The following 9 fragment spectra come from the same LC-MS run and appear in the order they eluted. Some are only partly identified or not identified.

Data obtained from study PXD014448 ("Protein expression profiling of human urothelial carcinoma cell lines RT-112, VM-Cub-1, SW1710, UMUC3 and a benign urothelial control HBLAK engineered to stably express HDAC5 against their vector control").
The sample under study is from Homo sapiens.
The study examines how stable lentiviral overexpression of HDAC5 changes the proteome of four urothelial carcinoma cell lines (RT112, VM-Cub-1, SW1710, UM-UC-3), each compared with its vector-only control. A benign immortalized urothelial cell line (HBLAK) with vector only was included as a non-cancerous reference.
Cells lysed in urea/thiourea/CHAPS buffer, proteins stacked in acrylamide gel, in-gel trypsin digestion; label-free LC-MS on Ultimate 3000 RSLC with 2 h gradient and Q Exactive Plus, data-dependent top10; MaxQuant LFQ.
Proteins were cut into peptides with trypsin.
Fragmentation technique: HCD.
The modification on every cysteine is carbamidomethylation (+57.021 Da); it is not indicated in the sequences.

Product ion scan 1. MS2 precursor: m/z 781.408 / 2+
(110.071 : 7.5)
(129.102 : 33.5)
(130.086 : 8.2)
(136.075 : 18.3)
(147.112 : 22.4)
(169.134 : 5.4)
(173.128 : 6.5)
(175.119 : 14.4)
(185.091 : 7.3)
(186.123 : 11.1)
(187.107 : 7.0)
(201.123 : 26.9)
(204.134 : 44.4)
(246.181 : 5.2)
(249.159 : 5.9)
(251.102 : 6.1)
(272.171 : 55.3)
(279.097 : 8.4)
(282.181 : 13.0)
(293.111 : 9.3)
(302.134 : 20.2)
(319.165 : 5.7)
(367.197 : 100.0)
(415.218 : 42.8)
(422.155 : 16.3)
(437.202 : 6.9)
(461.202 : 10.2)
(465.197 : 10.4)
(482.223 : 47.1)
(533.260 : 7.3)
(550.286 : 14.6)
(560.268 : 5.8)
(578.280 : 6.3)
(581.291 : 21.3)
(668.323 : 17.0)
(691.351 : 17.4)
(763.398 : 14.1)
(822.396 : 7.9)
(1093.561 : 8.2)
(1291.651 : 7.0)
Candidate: no peptide assigned

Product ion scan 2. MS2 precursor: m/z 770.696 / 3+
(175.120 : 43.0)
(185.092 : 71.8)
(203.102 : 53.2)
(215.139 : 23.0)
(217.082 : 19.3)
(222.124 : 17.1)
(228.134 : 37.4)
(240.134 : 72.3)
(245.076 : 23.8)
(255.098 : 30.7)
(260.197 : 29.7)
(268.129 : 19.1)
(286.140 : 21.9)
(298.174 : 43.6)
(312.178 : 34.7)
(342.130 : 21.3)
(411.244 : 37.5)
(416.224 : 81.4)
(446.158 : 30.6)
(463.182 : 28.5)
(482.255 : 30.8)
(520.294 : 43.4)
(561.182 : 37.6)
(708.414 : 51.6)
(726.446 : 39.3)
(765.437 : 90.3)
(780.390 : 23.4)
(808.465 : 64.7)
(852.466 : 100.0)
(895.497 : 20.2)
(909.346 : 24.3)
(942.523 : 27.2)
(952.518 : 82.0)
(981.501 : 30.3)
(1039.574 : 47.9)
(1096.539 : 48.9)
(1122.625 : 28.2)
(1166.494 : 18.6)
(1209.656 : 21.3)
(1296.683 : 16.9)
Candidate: none found

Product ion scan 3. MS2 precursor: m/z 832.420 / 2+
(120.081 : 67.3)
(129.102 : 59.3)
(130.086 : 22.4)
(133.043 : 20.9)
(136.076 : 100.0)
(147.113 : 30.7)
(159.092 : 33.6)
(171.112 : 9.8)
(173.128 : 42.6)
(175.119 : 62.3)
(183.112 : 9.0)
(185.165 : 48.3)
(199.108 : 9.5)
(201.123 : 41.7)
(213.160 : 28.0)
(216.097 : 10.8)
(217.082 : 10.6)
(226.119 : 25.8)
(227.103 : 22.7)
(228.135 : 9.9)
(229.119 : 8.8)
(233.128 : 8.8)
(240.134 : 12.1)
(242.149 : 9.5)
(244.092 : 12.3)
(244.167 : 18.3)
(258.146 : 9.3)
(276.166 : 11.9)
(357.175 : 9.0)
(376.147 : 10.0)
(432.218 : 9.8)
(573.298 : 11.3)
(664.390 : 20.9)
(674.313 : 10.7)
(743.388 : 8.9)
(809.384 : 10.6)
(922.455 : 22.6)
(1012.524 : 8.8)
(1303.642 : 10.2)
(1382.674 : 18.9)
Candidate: unassigned

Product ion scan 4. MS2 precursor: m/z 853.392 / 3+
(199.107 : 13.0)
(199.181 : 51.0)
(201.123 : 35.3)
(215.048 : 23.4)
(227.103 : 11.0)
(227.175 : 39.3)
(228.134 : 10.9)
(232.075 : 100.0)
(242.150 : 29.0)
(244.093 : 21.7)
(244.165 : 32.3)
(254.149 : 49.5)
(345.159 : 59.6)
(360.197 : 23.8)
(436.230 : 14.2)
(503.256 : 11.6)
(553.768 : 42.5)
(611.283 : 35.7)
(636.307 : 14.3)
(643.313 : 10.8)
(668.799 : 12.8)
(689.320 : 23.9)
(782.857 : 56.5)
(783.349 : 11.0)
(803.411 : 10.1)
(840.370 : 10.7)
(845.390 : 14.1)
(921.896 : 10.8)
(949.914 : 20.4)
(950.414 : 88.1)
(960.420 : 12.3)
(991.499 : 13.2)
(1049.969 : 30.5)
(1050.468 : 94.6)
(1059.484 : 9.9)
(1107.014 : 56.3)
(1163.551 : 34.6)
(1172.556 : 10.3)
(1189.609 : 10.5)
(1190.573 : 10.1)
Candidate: LAM[Oxidation]DLPGHADEVYAVDWSPDGQR
Confidence in the match: low, 60%
Ion assignments:
m/z 360.20: y3
m/z 845.39: y7
m/z 960.42: y8
m/z 1059.48: y9
m/z 950.41: b17^2

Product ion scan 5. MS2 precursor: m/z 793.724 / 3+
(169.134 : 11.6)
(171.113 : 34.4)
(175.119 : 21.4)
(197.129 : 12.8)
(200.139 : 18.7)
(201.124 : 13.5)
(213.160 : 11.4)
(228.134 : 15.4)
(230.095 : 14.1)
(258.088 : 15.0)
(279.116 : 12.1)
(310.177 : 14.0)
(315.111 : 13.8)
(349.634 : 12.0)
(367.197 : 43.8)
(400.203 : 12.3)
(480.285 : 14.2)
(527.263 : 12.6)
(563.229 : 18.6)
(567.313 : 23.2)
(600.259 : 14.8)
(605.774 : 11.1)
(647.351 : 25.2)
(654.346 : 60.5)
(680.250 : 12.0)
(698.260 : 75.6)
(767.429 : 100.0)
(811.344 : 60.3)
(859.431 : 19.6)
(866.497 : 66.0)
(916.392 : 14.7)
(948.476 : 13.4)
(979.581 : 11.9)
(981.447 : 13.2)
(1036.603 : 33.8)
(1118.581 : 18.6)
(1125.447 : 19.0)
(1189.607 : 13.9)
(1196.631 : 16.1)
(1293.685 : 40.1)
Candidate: no peptide assigned

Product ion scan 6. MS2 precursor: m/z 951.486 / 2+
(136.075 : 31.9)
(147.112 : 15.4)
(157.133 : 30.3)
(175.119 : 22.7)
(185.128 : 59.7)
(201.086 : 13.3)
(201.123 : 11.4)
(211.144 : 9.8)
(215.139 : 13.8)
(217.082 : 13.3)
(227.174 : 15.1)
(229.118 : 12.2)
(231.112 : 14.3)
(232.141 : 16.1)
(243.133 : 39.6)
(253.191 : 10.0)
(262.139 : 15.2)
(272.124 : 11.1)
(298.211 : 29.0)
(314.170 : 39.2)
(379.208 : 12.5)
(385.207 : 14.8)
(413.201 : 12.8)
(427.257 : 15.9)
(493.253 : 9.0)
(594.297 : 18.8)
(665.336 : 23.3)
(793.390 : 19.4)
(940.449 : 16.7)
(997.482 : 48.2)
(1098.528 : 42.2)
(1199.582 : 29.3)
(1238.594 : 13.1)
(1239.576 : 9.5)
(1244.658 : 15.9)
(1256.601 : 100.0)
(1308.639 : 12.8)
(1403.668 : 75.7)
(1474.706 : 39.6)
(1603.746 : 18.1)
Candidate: unidentified

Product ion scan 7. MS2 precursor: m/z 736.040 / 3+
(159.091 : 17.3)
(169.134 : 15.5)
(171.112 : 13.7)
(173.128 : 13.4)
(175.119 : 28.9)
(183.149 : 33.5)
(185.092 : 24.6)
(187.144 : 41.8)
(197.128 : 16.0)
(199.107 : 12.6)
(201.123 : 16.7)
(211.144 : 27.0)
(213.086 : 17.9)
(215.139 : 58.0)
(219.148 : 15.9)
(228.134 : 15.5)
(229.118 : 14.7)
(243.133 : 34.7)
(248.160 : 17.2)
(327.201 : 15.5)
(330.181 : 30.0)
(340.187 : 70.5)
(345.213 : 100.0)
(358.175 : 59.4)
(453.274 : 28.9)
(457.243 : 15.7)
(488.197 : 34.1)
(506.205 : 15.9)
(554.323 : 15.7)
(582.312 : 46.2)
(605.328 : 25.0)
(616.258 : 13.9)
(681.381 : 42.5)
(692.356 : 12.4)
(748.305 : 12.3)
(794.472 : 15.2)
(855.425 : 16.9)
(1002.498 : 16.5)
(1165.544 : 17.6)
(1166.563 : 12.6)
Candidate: not identified

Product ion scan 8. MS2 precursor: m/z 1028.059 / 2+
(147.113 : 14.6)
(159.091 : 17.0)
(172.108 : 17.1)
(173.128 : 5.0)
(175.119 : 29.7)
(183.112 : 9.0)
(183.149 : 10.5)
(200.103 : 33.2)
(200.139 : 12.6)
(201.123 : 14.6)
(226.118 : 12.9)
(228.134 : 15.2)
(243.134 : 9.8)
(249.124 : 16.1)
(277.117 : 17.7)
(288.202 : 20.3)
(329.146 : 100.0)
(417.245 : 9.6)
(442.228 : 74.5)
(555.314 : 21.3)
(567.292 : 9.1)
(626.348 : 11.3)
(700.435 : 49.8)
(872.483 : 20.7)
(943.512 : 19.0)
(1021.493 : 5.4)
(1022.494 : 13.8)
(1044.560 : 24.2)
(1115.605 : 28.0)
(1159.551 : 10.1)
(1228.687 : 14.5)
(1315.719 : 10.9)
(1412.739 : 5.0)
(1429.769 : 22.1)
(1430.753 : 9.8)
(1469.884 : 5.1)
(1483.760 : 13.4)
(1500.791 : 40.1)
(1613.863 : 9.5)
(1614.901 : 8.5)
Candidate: no confident match

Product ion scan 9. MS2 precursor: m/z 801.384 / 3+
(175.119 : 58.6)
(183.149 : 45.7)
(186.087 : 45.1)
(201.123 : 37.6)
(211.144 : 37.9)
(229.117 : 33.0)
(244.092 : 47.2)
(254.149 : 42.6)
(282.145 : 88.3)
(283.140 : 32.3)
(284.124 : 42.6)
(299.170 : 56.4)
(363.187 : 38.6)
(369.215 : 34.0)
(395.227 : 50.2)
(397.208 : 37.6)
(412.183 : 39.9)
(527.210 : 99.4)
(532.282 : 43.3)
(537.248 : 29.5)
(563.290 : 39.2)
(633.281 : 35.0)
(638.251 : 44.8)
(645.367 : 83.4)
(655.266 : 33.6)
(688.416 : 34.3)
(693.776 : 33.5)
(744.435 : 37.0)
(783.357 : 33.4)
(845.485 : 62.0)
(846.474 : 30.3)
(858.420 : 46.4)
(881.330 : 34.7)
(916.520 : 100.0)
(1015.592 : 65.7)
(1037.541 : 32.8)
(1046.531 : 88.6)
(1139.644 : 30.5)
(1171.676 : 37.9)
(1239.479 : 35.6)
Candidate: no peptide assigned